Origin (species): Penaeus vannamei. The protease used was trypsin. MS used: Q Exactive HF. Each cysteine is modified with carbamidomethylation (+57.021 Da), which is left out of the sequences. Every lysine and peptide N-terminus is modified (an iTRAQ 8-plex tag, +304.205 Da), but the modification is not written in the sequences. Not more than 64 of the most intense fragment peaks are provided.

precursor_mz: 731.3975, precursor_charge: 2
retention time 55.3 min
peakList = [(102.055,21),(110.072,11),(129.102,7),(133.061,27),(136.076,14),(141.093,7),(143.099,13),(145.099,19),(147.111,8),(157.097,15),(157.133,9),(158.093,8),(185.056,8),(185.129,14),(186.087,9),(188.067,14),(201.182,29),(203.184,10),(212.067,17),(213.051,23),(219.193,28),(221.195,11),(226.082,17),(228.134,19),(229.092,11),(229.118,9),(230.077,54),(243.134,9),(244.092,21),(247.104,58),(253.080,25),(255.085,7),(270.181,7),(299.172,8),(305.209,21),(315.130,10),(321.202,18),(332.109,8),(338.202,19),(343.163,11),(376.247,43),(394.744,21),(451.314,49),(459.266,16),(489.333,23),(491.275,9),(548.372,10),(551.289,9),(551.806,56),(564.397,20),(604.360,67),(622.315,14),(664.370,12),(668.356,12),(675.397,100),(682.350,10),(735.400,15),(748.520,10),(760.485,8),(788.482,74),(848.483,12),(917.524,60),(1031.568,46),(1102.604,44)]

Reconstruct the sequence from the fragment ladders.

For precursor m/z 731.3975 and charge 2+: neutral mass 1460.780 Da.

With a proton (1.007) as the starting point, the b ladder from the N-terminus reads:
b1 376.247: +375.240 = A with the terminal +304.21
b2 489.333: +113.086 = L/I
b3 604.360: +115.027 = D
b4 675.397: +71.037 = A
b5 788.482: +113.085 = L/I
b6 917.524: +129.042 = E
b7 1031.568: +114.044 = N
b8 1102.604: +71.036 = A
End of the b ladder to MH+ - H2O: 341.17 = residues left unassigned

The steps fix ALDALENA[gap 341.17], where a mass stands for residues that they leave open. L is written for L/I.

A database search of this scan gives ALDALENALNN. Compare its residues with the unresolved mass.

The gap of 341.17 is LNN, calculated 341.170.
The peptide's calculated mass is 1460.778 Da.

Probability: 99%
Explained peaks:
133.061  y1
247.104  y2
376.247  b1
489.333  b2
604.360  b3
675.397  b4
788.482  b5
917.524  b6
1031.568  b7
1102.604  b8
229.092  y2-H2O
230.077  y2-NH3
343.163  y3-NH3
760.485  a5
157.133  int. AL-CO
158.093  int. NA-CO
185.129  int. AL
186.087  int. NA
226.082  int. EN-H2O
228.134  int. LN
229.118  int. LD
243.134  int. LE
244.092  int. EN
299.172  int. NAL
315.130  int. ENA
102.055  Imm-E